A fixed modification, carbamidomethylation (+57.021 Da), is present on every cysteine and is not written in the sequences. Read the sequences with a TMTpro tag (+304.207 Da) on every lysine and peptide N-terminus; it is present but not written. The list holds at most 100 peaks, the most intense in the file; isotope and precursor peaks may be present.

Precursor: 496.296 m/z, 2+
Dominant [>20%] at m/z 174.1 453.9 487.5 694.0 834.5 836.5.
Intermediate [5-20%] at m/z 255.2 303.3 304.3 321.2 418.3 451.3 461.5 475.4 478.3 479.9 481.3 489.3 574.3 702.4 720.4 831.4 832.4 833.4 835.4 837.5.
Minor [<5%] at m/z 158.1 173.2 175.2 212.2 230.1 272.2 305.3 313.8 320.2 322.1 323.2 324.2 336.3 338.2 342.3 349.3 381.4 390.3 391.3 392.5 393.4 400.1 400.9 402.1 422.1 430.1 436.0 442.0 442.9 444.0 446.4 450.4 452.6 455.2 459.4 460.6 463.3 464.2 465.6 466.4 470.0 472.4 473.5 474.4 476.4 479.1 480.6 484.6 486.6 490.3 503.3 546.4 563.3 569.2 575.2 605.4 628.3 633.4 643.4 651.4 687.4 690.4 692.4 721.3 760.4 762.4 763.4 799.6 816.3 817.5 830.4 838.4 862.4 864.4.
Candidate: IAGSSPR
Estimated confidence: fairly high, 95%
Runners-up: none
PTMs: only the fixed ones
Formula: C36[13C]7H75N11[15N]2O13
Calculated monoisotopic mass: 990.5783 Da
Cleavages seen: 6 of 6
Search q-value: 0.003
Precursor neutral mass: 990.577 Da
Order not shown by the fragments: none
Labelled peaks:
255.2 → y(2)-NH3
272.2 → y(2)
390.3 → a(1)
418.3 → b(1)
461.5 → a(2)
487.5 → precursor-H2O²⁺
489.3 → b(2)
546.4 → b(3)
574.3 → y(6)
575.2 → y(6) 13C
633.4 → b(4)
702.4 → b(5)-H2O
720.4 → b(5)
721.3 → b(5) 13C
817.5 → b(6)

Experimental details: Sample from Homo sapiens. Sample conditions: strain: HEK293; material: streptavidin pulldown of cell lysate; extract: biotinylated proteins (BASU proximity labelling, streptavidin enrichment); mixed conditions: ZIKV sfRNA-BoxB or control RNA motif, Zika virus or mock infection. The protease used was trypsin. Acquired on Q Exactive HF with CID. Low-resolution MS/MS; allow 0.5 m/z on fragment masses.